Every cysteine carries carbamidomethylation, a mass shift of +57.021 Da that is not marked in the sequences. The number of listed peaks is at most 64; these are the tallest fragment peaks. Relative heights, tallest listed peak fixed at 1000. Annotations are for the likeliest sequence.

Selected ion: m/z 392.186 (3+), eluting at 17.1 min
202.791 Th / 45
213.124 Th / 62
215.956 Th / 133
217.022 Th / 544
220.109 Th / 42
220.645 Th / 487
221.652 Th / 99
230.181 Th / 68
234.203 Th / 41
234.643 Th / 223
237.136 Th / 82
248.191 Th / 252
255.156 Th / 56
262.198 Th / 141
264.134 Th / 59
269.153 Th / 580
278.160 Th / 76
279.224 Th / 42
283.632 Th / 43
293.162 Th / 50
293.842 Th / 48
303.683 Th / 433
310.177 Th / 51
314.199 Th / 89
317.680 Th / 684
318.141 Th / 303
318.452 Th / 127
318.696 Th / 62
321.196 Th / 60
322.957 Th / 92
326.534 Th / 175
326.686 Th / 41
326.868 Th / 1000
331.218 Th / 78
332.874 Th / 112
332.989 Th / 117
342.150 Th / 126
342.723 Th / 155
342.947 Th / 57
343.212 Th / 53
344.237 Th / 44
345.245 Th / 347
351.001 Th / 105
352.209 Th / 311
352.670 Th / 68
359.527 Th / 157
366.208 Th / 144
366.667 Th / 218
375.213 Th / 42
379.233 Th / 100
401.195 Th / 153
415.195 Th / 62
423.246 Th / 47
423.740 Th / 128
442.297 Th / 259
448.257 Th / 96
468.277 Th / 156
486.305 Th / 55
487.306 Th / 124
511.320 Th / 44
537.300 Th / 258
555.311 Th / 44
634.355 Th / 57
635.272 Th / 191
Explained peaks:
248.191	y(2) +PK(+4)
345.245	y(3) +P
442.297	y(4) +P
221.652	y(4)++
262.198	b(2) +R(+6)V
283.632	b(4)++ +S(ph)H
230.181	y(2)-H2O
511.320	y(5)-H3PO4
331.218	b(3)-H3PO4
468.277	b(4)-H3PO4
234.643	b(4)-H3PO4++
635.272	b(5)-H3PO4
318.141	b(5)-H3PO4++
366.667	b(6)-H3PO4++
415.195	b(7)-H3PO4++
234.203	a(2)
359.527	parent-H3PO4+++
Suggested sequence: R(+6)VS(ph)HS(ph)PPPK(+4) (99%)
Monoisotopic mass: 1173.5342 Da | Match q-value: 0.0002 | From protein: Serine/arginine repetitive matrix protein 1 (SRRM1, Q8IYB3) | Position in protein: 634-642 | Observed mass: 1173.536 Da | Residues whose order the peaks leave open: R1-V2, S3-H4, P8-K9

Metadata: This one is from Homo sapiens. The sample: strain: Jurkat (CD22BBz CAR clone) co-incubated with NALM6; material: cells; time: 15 min co-incubation; extract: phosphopeptides (TiO2 and Fe-NTA enrichment); fraction: high pH fraction 11. Protease: trypsin. Recorded with HCD fragmentation (instrument: Q Exactive HF-X).